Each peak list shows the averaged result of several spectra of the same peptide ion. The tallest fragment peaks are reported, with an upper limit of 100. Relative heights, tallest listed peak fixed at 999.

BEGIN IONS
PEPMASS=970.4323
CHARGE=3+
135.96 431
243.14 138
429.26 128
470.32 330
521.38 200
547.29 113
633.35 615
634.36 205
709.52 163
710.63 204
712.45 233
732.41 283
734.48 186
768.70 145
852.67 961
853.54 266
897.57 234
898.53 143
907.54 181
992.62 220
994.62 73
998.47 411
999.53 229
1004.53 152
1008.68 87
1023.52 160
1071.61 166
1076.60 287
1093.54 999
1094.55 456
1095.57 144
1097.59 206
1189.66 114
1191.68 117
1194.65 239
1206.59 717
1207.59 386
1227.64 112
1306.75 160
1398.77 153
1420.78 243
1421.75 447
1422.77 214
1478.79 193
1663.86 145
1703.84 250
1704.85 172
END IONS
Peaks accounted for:
Y immonium	135.96
y3	470.32
b10^2	547.29
y4	633.35
y4 13C	634.36
y5	732.41
y14^2	852.67
b8	907.54
y7	992.62
a9	994.62
b9-H2O	1004.53
b10	1093.54
b10 13C	1094.55
y9	1194.65
b11	1206.59
b11 13C	1207.59
y10-NH3	1306.75
y11	1420.78
y14	1703.84
y14 13C	1704.85
Potential peptides: {"TTHTYSSEDALPEGPESDLFVYYC(+57.02)K": "90%"}
Formula: C129H185N29O46S
Monoisotopic mass: 2908.2749 Da
Cleavages seen: 9 of 24

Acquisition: Species sampled: Zea mays. Fragmentation = HCD. Fragment tolerance: 0.5 m/z.